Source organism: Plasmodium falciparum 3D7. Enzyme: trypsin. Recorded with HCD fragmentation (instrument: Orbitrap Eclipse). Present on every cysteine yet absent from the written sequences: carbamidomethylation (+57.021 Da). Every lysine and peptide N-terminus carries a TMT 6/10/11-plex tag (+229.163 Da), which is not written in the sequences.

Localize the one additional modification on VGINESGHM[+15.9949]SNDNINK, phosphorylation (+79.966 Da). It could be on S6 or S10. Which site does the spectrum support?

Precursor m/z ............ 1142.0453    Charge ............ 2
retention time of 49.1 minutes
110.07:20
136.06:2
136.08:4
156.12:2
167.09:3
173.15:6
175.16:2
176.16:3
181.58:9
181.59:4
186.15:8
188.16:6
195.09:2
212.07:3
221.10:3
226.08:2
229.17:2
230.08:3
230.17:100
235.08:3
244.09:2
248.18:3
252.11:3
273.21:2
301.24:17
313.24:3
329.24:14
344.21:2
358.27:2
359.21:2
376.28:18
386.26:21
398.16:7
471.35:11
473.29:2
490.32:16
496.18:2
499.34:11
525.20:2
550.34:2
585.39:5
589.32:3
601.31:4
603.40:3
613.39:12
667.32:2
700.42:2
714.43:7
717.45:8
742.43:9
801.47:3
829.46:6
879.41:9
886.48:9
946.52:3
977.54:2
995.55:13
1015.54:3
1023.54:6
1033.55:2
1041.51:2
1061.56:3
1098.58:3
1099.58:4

The modification is assigned to S10: VGINESGHM[+15.9949]S[+79.9663]NDNINK. Evidence: b6 at 829.46, b7 at 886.48 and b8 at 1023.54. Fits S10. Does not fit S6.

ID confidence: 0.99
Fragment ions:
230.17	cleaved tag
386.26	b2
110.07	imm(H)
376.28	y1
301.24	a1
490.32	y2
329.24	b1
995.55	a8
613.39	b4
499.34	b3
471.35	a3
742.43	b5
886.48	b7
717.45	y4
714.43	a5
1023.54	b8
829.46	b6
585.39	y3-H2O
801.47	a6
603.40	y3
167.09	GH-CO internal
230.08	ND internal
946.52	y6
1015.54	y7-H3PO4
473.29	y2-NH3
700.42	y4-NH3
226.08	NE-H2O internal
358.27	a2
244.09	NE internal
195.09	GH internal